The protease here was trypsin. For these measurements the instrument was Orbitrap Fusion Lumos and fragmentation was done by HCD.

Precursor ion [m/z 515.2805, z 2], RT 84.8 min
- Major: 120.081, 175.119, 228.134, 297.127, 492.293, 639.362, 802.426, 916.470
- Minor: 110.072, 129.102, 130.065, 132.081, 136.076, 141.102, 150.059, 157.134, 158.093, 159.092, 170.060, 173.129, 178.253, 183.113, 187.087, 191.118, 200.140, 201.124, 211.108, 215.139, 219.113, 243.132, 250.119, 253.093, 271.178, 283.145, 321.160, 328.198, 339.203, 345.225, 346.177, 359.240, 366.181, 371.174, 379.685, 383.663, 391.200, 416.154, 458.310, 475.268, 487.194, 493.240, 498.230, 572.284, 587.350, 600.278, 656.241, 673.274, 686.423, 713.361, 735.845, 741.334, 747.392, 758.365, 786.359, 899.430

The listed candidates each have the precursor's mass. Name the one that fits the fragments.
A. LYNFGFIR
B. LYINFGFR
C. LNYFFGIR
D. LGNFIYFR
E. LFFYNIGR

LNYFFGIR, choice C. b and y ion matches: 5 for A, 2 for B, 8 for C, 2 for D and 3 for E.

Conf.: 99%
Assigned peaks:
ion	m/z
imm F	120.081
imm Y	136.076
y1-NH3	158.093
y1	175.119
a2	200.140
b2-NH3	211.108
b2	228.134
y2-NH3	271.178
y3-NH3	328.198
y3	345.225
b3	391.200
y4-NH3	475.268
y4	492.293
y5	639.362
y6	802.426
y7	916.470